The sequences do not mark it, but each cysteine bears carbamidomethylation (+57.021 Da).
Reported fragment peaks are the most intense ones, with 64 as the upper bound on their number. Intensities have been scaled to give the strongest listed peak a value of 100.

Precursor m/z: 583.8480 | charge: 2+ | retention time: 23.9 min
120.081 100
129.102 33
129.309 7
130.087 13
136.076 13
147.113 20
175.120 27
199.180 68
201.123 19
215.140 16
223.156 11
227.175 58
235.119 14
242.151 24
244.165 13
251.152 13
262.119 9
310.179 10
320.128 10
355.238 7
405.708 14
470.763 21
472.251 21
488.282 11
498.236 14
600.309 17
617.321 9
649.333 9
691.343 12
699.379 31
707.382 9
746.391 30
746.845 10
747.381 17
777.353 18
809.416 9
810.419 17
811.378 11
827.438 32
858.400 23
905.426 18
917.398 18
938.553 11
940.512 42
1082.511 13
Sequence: LLLQVQHTSK
Probability correct: 0.99
Mods: none; Elemental formula: C52H91N15O15; Calculated monoisotopic mass: 1165.6819 Da; Backbone bonds with an ion: 6 of 9; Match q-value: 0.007
Labelled peaks: 199.180 (a(2)), 227.175 (b(2)), 940.512 (y(8)), 129.102 (y(1)-18), 827.438 (y(7)), 699.379 (y(6)), 470.763 (y(8)^2+), 472.251 (y(4)), 147.113 (y(1)), 600.309 (y(5)), 405.708 (y(7)-17^2+), 130.087 (y(1)-17)

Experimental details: Proteins were proteolysed with trypsin. The mass spectrometer was Q Exactive HF.